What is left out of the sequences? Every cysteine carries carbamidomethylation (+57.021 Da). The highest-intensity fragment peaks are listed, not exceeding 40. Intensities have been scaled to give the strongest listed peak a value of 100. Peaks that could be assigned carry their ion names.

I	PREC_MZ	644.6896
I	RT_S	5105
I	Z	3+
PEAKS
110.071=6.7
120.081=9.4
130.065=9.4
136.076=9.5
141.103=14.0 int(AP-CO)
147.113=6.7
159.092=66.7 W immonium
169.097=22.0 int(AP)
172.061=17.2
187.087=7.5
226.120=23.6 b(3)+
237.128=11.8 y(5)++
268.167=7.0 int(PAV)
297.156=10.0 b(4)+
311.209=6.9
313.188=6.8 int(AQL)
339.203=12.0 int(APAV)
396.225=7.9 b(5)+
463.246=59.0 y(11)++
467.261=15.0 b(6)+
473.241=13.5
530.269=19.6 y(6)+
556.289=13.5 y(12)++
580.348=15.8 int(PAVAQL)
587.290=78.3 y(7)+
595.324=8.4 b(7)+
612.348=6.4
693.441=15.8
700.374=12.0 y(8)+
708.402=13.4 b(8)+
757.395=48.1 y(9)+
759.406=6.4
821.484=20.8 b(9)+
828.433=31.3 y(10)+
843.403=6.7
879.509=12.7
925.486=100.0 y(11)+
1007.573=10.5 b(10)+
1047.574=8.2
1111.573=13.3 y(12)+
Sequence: GAPAVAQLLWPAGLGGPGGSR (99%)
Calculated monoisotopic mass: 1931.0377 Da
Explained intensity: 82%
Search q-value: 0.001
Protein: Valine--tRNA ligase (Vars1, Q9Z1Q9)
Location: 71-91
Organism: Mus musculus
Precursor neutral mass: 1931.047 Da
Stretches of unproven order: G1-P3, P17-R21

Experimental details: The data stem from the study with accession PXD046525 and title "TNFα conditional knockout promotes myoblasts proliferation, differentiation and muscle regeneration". The sample comes from Mus musculus. The study asks how loss of TNFα in muscle affects myoblast differentiation and which proteins in the TNFα pathway change. Primary myoblasts from floxed control and TNFα conditional knockout mice were differentiated for 2 days, and their nuclear and cytoplasmic proteins were profiled separately. Recorded for this sample: material: primary myoblasts; genotype: floxed control (Tnf flox); time: 2 days differentiation; extract: nuclear protein fraction. The proteins had been digested by trypsin. The fragmentation method was HCD, and the measurements were made on Orbitrap Exploris 480.